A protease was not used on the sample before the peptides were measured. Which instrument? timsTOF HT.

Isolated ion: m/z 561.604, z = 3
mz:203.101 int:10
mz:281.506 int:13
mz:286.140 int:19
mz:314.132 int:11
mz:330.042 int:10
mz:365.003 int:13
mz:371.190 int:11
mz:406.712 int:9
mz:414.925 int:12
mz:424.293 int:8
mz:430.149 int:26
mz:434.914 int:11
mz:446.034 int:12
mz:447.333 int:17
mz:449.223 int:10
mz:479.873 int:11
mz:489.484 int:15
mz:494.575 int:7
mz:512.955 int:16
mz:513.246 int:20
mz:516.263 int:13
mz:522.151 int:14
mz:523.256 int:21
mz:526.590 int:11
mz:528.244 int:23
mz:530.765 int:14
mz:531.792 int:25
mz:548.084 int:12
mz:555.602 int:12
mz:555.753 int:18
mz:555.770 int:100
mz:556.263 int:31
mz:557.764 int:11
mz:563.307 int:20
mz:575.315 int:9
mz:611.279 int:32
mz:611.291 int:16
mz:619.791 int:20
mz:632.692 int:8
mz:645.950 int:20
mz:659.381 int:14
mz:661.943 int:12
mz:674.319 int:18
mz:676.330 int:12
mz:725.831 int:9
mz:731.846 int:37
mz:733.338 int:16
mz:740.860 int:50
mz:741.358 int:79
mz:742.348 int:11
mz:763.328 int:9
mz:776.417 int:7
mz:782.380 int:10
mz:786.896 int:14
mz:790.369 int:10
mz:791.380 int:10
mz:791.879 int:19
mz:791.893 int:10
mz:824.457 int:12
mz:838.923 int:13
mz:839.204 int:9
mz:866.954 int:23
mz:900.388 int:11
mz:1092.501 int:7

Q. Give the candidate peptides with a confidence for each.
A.
1. TTELQPLHGEESRAD, probability 99%

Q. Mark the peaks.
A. [(763.328, "y7"), (900.388, "y8"), (555.770, "y10^2"), (619.791, "y11^2"), (676.330, "y12^2"), (740.860, "y13^2"), (791.380, "y14^2"), (203.101, "b2"), (1092.501, "y10-H2O"), (611.279, "y11-NH3^2"), (731.846, "y13-H2O^2"), (782.380, "y14-H2O^2"), (314.132, "b3-H2O"), (556.263, "b5-NH3"), (555.602, "parent-H2O^3"), (741.358, "y13^2 iso1"), (791.879, "y14^2 iso1")]

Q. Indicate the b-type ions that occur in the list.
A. b2.

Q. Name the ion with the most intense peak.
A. Assignment for m/z 555.770: y10^2, i.e. the last 10 residues (PLHGEESRAD), charge 2+.